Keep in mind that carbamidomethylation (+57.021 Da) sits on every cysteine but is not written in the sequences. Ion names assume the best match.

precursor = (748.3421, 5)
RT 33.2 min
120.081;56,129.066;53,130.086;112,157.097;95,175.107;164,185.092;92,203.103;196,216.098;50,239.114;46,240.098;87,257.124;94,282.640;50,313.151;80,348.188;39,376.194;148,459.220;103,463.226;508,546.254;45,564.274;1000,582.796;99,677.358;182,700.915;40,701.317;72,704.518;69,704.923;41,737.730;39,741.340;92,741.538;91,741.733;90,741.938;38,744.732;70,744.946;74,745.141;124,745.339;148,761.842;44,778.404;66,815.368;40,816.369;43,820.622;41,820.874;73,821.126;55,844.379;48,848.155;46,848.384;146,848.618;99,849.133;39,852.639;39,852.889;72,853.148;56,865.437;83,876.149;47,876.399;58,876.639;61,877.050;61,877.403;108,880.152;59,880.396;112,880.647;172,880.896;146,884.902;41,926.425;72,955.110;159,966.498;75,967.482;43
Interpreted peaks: 376.194 [y3]; 463.226 [y4]; 564.274 [y5]; 282.640 [y5 2+]; 677.358 [y6]; 778.404 [y7]; 865.437 [y8]; 582.796 [y11 2+]; 955.110 [y26 3+]; 203.103 [b2]; 459.220 [b4]; 546.254 [b5]; 185.092 [b2-H2O]; 313.151 [b3-H2O]; 175.107 [a2]; 744.732 [prec-H2O 5+]; 216.098 [QS internal]; 257.124 [QQ internal]; 120.081 [Imm-F]
Potential peptides: {"TTQQSNSQSFSTSHEGLEEDKDHPTTSTLTSSNR": "90%"}
Precursor mass error: +1.5 ppm; Share of listed intensity explained: 50%; Bonds covered: 11 of 33; Protein's organism: Homo sapiens; Order taken from the database: N6-Q8, S9-H23, P24-T26, S32-R34

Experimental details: Sample source (organism): Homo sapiens. Fragmentation type: HCD.